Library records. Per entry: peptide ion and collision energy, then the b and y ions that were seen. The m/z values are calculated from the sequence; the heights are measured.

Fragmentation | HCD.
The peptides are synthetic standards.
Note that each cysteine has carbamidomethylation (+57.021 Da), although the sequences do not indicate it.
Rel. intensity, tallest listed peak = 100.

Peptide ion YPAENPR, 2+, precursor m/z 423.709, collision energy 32
[175.119, 3] (y1+)
[261.123, 5] (b2+)
[272.172, 10] (y2+)
[293.651, 1] (y5++)
[332.160, 1] (b3+)
[342.177, 84] (y6++)
[386.215, 15] (y3+)
[461.203, 1] (b4+)
[515.257, 36] (y4+)
[586.294, 100] (y5+)
[683.347, 46] (y6+)

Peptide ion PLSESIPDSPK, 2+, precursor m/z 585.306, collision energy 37
[147.113, 37] (y1+)
[211.144, 50] (b2+)
[244.166, 32] (y2+)
[298.176, 14] (b3+)
[331.198, 28] (y3+)
[514.251, 8] (b5+)
[543.277, 100] (y5+)
[656.361, 12] (y6+)
[743.393, 14] (y7+)
[959.468, 51] (y9+)
[1072.552, 22] (y10+)

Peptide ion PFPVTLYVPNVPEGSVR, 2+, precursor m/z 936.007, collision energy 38
[175.119, 16] (y1+)
[245.128, 32] (b2+)
[342.181, 6] (b3+)
[418.241, 20] (y4+)
[441.250, 6] (b4+)
[644.336, 20] (y6+)
[743.405, 3] (y7+)
[954.500, 100] (y9+)
[1053.569, 27] (y10+)
[1216.632, 38] (y11+)
[1329.716, 14] (y12+)
[1430.764, 22] (y13+)
[1626.885, 8] (y15+)

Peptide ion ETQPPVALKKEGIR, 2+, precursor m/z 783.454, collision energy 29
[175.119, 3] (y1+)
[231.098, 1] (b2+)
[345.224, 4] (y3+)
[359.156, 3] (b3+)
[474.267, 2] (y4+)
[555.853, 4] (y10++)
[602.362, 3] (y5+)
[604.380, 100] (y11++)
[668.409, 3] (y12++)
[718.933, 3] (y13++)
[723.367, 2] (b7+)
[730.457, 3] (y6+)
[843.541, 3] (y7+)
[914.578, 7] (y8+)
[1013.647, 2] (y9+)
[1110.699, 13] (y10+)
[1207.752, 35] (y11+)
[1221.684, 2] (b11+)

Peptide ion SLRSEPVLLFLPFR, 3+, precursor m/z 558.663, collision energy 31
[175.119, 11] (y1+)
[201.123, 1] (b2+)
[210.124, 3] (y3++)
[266.666, 2] (y4++)
[287.153, 1] (b5++)
[322.187, 2] (y2+)
[335.680, 18] (b6++)
[340.200, 1] (y5++)
[357.224, 1] (b3+)
[385.214, 8] (b7++)
[396.742, 1] (y6++)
[419.240, 71] (y3+)
[441.756, 18] (b8++)
[444.257, 1] (b4+)
[498.298, 11] (b9++)
[532.324, 45] (y4+)
[573.299, 17] (b5+)
[670.352, 8] (b6+)
[679.393, 100] (y5+)
[769.420, 68] (b7+)
[792.477, 43] (y6+)
[882.504, 68] (b8+)
[905.561, 17] (y7+)
[995.588, 24] (b9+)
[1142.657, 7] (b10+)

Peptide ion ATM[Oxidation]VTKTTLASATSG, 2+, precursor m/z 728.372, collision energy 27
[163.071, 60] (y2+)
[173.092, 29] (b2+)
[264.119, 100] (y3+)
[320.127, 58] (b3+)
[335.156, 15] (y4+)
[419.196, 42] (b4+)
[422.188, 22] (y5+)
[482.263, 20] (b9++)
[493.225, 16] (y6+)
[517.781, 38] (b10++)
[520.244, 45] (b5+)
[561.297, 63] (b11++)
[596.816, 24] (b12++)
[606.309, 9] (y7+)
[647.340, 61] (b13++)
[648.339, 10] (b6+)
[749.386, 14] (b7+)
[850.434, 27] (b8+)
[936.500, 14] (y10+)
[963.518, 43] (b9+)
[1034.555, 79] (b10+)
[1037.547, 26] (y11+)
[1121.587, 35] (b11+)
[1136.616, 18] (y12+)
[1192.624, 50] (b12+)
[1293.672, 8] (b13+)

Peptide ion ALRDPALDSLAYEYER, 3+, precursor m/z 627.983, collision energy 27
[175.119, 7] (y1+)
[185.128, 3] (b2+)
[277.158, 1] (b5++)
[304.162, 3] (y2+)
[312.677, 3] (b6++)
[341.230, 1] (b3+)
[369.219, 5] (b7++)
[380.169, 7] (y5++)
[415.688, 2] (y6++)
[426.732, 14] (b8++)
[456.257, 6] (b4+)
[467.225, 22] (y3+)
[470.248, 33] (b9++)
[472.230, 1] (y7++)
[515.746, 1] (y8++)
[526.790, 8] (b10++)
[553.309, 5] (b5+)
[562.309, 9] (b11++)
[596.267, 32] (y4+)
[624.346, 30] (b6+)
[643.841, 1] (b12++)
[737.430, 16] (b7+)
[759.331, 92] (y5+)
[830.368, 100] (y6+)
[852.457, 18] (b8+)
[939.489, 37] (b9+)
[943.452, 11] (y7+)
[1030.484, 8] (y8+)
[1052.573, 8] (b10+)
[1123.611, 8] (b11+)
[1145.511, 8] (y9+)
[1258.595, 1] (y10+)

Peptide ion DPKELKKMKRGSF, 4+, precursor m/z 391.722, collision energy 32
[166.086, 100] (y1+)
[365.555, 31] (y9+++)
[427.239, 80] (y7++)
[451.267, 58] (y11+++)
[466.241, 10] (y4+)
[470.225, 14] (b4+)
[483.618, 67] (y12+++)
[491.287, 58] (y8++)
[547.829, 19] (y9++)
[594.336, 34] (y5+)
[612.350, 42] (y10++)
[676.398, 36] (y11++)
[725.376, 32] (y6+)
[853.471, 21] (y7+)

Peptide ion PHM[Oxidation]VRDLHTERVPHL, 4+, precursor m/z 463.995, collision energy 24
[132.102, 23] (y1+)
[235.119, 13] (b2+)
[269.161, 3] (y2+)
[311.195, 3] (y5++)
[376.679, 7] (b6++)
[426.240, 5] (y7++)
[458.253, 16] (y11+++)
[491.276, 4] (y12+++)
[494.770, 2] (y8++)
[496.589, 7] (b12+++)
[501.751, 4] (b8++)
[528.940, 11] (b13+++)
[540.288, 28] (y13+++)
[551.312, 7] (y9++)
[574.627, 51] (b14+++)
[585.974, 100] (y14+++)
[744.380, 3] (b12++)

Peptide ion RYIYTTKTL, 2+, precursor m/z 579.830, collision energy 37
[132.102, 54] (y1+)
[233.150, 46] (y2+)
[433.256, 26] (b3+)
[514.282, 30] (b8++)
[596.319, 50] (b4+)
[697.367, 43] (b5+)
[726.403, 35] (y6+)
[798.414, 83] (b6+)
[926.509, 100] (b7+)

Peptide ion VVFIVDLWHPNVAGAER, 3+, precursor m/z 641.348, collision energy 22
[175.119, 1] (y1+)
[199.144, 33] (b2+)
[346.213, 15] (b3+)
[407.214, 2] (y8++)
[432.220, 1] (y4+)
[459.297, 7] (b4+)
[475.744, 4] (y9++)
[503.257, 1] (y5+)
[555.311, 1] (b9++)
[558.365, 2] (b5+)
[568.783, 7] (y10++)
[602.326, 1] (y6+)
[625.325, 4] (y11++)
[673.392, 1] (b6+)
[682.839, 24] (y12++)
[710.393, 1] (b12++)
[716.369, 1] (y7+)
[732.373, 60] (y13++)
[774.422, 1] (b14++)
[786.476, 1] (b7+)
[788.915, 26] (y14++)
[813.421, 6] (y8+)
[862.449, 100] (y15++)
[911.984, 3] (y16++)
[950.480, 2] (y9+)
[972.555, 1] (b8+)
[1109.614, 1] (b9+)
[1136.560, 1] (y10+)

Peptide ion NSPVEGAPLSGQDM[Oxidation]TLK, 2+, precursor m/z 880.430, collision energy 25
[147.113, 2] (y1+)
[202.082, 4] (b2+)
[260.197, 1] (y2+)
[299.135, 4] (b3+)
[361.245, 1] (y3+)
[398.203, 7] (b4+)
[508.280, 3] (y4+)
[527.246, 9] (b5+)
[553.282, 3] (y10++)
[584.267, 3] (b6+)
[588.800, 1] (y11++)
[623.307, 2] (y5+)
[655.305, 26] (b7+)
[681.832, 3] (y13++)
[731.366, 1] (y14++)
[751.365, 1] (y6+)
[752.357, 1] (b8+)
[779.893, 98] (y15++)
[808.387, 8] (y7+)
[823.409, 7] (y16++)
[865.441, 2] (b9+)
[895.419, 10] (y8+)
[952.473, 2] (b10+)
[1008.503, 2] (y9+)
[1009.495, 1] (b11+)
[1105.556, 100] (y10+)
[1137.553, 1] (b12+)
[1176.593, 8] (y11+)
[1233.614, 28] (y12+)
[1252.580, 1] (b13+)
[1362.657, 16] (y13+)
[1399.616, 1] (b14+)
[1461.725, 3] (y14+)
[1500.663, 1] (b15+)
[1558.778, 3] (y15+)
[1613.748, 1] (b16+)

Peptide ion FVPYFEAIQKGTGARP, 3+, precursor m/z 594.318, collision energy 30
[116.071, 1] (y1+)
[247.144, 18] (b2+)
[272.172, 1] (y2+)
[343.209, 1] (y3+)
[343.701, 4] (y7++)
[400.230, 5] (y4+)
[407.730, 2] (y8++)
[464.272, 3] (y9++)
[499.791, 8] (y10++)
[501.278, 5] (y5+)
[507.260, 2] (b4+)
[558.299, 24] (y6+)
[564.312, 10] (y11++)
[637.846, 56] (y12++)
[686.394, 11] (y7+)
[719.378, 37] (y13++)
[719.872, 27] (b13++)
[767.904, 100] (y14++)
[814.453, 10] (y8+)
[927.537, 5] (y9+)
[998.574, 4] (y10+)
[1127.617, 3] (y11+)
[1274.685, 3] (y12+)
[1437.749, 1] (y13+)

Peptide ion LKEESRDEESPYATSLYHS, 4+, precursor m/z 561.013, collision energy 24
[106.050, 1] (y1+)
[242.186, 6] (b2+)
[243.109, 16] (y2+)
[260.132, 2] (y4++)
[303.648, 5] (y5++)
[354.172, 23] (y6++)
[371.229, 1] (b3+)
[389.690, 4] (y7++)
[401.854, 1] (b10+++)
[406.172, 23] (y3+)
[429.719, 2] (b7++)
[434.205, 4] (b11+++)
[488.560, 2] (b12+++)
[494.241, 2] (b8++)
[500.271, 1] (b4+)
[512.239, 5] (b13+++)
[519.256, 26] (y4+)
[519.748, 5] (y9++)
[545.921, 7] (b14+++)
[552.250, 37] (y14+++)
[558.762, 7] (b9++)
[563.264, 5] (y10++)
[602.278, 95] (b10++)
[606.288, 58] (y5+)
[650.804, 52] (b11++)
[707.336, 56] (y6+)
[732.336, 100] (b12++)
[767.855, 72] (b13++)
[778.373, 32] (y7+)
[818.378, 8] (b14++)
[861.894, 4] (b15++)
[941.436, 4] (y8+)
[1116.517, 1] (b9+)
[1203.549, 2] (b10+)